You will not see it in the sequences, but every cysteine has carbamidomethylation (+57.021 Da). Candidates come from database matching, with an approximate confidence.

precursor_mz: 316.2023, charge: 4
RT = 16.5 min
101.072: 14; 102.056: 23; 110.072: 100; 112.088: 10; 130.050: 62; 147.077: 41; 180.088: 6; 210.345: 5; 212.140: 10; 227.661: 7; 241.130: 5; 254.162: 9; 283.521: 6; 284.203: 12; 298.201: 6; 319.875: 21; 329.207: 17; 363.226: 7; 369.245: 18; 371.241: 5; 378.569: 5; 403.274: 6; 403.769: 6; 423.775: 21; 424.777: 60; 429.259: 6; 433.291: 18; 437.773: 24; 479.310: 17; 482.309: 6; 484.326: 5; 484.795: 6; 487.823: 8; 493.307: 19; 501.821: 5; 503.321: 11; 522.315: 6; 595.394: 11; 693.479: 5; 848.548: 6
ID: KTRIIPRHLQ, fairly confident, 90%
Mass error: +1.8 ppm | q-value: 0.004 | Observed mass: 1260.780 Da | Peptide ends: one end was not made by the enzyme | Order not shown by the fragments: T2-R7
Ions assigned: 110.072: Imm-H | 130.050: y1-NH3 | 424.777: b7-NH3++ | 147.077: y1 | 493.307: b8-NH3++ | 433.291: b7++ | 101.072: Imm-Q | 595.394: b5-NH3 | 112.088: Imm-R-NH3 | 212.140: b2-H2O | 254.162: internal PR | 482.309: b4-NH3 | 298.201: b5-NH3++ | 848.548: b7-NH3 | 371.241: internal TRI | 484.326: internal TRII | 501.821: b8++ | 378.569: y9+++

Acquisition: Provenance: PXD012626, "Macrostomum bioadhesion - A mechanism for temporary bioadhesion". Source species: Macrostomum lignano. Sample details: strain: DV1; material: tail tissue; extract: deglycosylated. The protease used was Lys-N. Instrument: Q Exactive (fragmentation by HCD).